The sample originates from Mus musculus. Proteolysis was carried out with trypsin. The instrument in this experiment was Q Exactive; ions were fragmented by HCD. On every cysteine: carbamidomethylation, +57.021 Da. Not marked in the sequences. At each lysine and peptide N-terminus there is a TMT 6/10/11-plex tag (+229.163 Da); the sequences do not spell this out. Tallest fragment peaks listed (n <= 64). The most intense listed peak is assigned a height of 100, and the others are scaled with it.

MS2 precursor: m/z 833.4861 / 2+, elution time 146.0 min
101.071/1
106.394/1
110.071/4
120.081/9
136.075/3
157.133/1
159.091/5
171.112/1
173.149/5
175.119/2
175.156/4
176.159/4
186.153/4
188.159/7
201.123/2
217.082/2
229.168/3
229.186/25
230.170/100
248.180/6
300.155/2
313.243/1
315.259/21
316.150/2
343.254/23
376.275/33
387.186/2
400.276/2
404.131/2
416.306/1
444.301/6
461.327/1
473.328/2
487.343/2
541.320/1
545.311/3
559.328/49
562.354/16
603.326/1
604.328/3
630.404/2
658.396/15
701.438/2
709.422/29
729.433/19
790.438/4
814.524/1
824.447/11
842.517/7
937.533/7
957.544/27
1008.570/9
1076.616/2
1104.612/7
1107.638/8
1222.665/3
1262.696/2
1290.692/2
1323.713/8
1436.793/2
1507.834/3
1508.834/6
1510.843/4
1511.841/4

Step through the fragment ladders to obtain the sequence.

The precursor appears at m/z 833.4861 with charge 2+; its neutral mass is 1664.958 Da.

The y-ion series, read from the C-terminus, with a start of 19.018 (water plus a proton):
y1 376.275: +357.257 = K(+229.16)
y2 562.354: +186.079 = W
y3 709.422: +147.068 = F
y4 824.447: +115.025 = D
y5 937.533: +113.086 = L/I
y6 1008.570: +71.037 = A
y7 1107.638: +99.068 = V
y8 1222.665: +115.027 = D
y9 1323.713: +101.048 = T
Remaining mass between the last y ion and MH+: 342.25 = L/I with the terminal +229.16

b series (read from the N-terminus; start 1.007, a proton):
b1 343.254: +342.247 = L/I with the terminal +229.16
b2 444.301: +101.047 = T
b3 559.328: +115.027 = D
b4 658.396: +99.068 = V
b5 729.433: +71.037 = A
b6 842.517: +113.084 = L/I
b7 957.544: +115.027 = D
b8 1104.612: +147.068 = F
b9 1290.692: +186.080 = W
Mass difference, last b ion to MH+ minus H2O: 357.26 = K(+229.16)

So the match is ITDVALDFWK, and its mass works out to 1664.954 Da. Note that the steps do not separate L from I.

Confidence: very strong
Peak labels: [(230.170, "tag ion"), (559.328, "b3"), (376.275, "y1"), (709.422, "y3"), (957.544, "b7"), (343.254, "b1"), (315.259, "a1"), (729.433, "b5"), (562.354, "y2"), (658.396, "b4"), (824.447, "y4"), (1008.570, "y6"), (120.081, "immonium F"), (1107.638, "y7"), (1323.713, "y9"), (1104.612, "b8"), (937.533, "y5"), (842.517, "b6"), (444.301, "b2"), (159.091, "immonium W"), (1222.665, "y8"), (630.404, "a4"), (1076.616, "a8"), (387.186, "internal-TDVA"), (300.155, "internal-ALD"), (701.438, "a5"), (316.150, "internal-TDV"), (1262.696, "a9"), (1290.692, "b9"), (217.082, "internal-TD"), (541.320, "b3-H2O"), (814.524, "a6"), (416.306, "a2"), (603.326, "y8-NH3++"), (171.112, "internal-VA")]